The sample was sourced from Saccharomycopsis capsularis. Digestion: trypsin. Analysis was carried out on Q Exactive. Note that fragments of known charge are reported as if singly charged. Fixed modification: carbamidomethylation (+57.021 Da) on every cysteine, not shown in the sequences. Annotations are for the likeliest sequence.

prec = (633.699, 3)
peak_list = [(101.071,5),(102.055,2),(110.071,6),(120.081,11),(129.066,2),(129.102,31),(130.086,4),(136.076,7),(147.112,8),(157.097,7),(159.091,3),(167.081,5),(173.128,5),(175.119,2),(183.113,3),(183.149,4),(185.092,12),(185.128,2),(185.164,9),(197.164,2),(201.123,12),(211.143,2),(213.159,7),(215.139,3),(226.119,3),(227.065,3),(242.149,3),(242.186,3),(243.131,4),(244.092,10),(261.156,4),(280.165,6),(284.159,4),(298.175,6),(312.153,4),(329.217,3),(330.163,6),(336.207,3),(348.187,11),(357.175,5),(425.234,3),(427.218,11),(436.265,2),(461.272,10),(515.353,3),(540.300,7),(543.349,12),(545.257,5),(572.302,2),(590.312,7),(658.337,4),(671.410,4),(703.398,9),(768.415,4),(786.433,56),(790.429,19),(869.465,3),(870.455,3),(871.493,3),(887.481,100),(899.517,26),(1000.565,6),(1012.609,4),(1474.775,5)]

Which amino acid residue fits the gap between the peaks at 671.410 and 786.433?
gap=115.023; residue=aspartate (D); residue mass=115.027

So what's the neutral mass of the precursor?
Result 1898.075 Da; calc: (m/z − 1.00728) × 3.

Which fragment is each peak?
{"147.112": "y1 +K", "261.156": "y2 +N", "348.187": "y3 +S", "461.272": "y4 +L", "590.312": "y5 +E", "703.398": "y6 +L", "790.429": "y7 +S", "887.481": "y8 +P", "1000.565": "y9 +L", "242.186": "b2 +KI", "329.217": "b3 +S", "543.349": "b5 +TI", "671.410": "b6 +Q", "336.207": "b6²⁺", "786.433": "b7 +D", "899.517": "b8 +I", "1012.609": "b9 +L", "129.102": "y1-H2O", "130.086": "y1-NH3", "572.302": "y5-H2O", "869.465": "y8-H2O", "870.455": "y8-NH3", "515.353": "a5", "157.097": "internal-PS-CO", "167.081": "internal-PS-H2O", "173.128": "internal-IS-CO", "183.113": "internal-IS-H2O", "183.149": "internal-LP-CO", "185.092": "internal-PS", "201.123": "internal-IS", "211.143": "internal-LP", "215.139": "internal-TI", "242.149": "internal-IQ", "243.131": "internal-LE", "244.092": "internal-QD", "280.165": "internal-LPS-H2O", "298.175": "internal-LPS", "312.153": "internal-SLE-H2O", "330.163": "internal-SLE", "357.175": "internal-IQD", "427.218": "internal-PSLE", "540.300": "internal-PSLEL", "101.071": "imm Q", "102.055": "imm E"}

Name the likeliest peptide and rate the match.
KISTIQDILPSLELSNK (confident, 99%)

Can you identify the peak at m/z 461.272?
m/z 461.272 corresponds to y4, i.e. the last 4 residues (LSNK), charge 1+.

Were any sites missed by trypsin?
1 missed: after K1.

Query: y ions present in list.
y1, y2, y3, y4, y5, y6, y7, y8 and y9.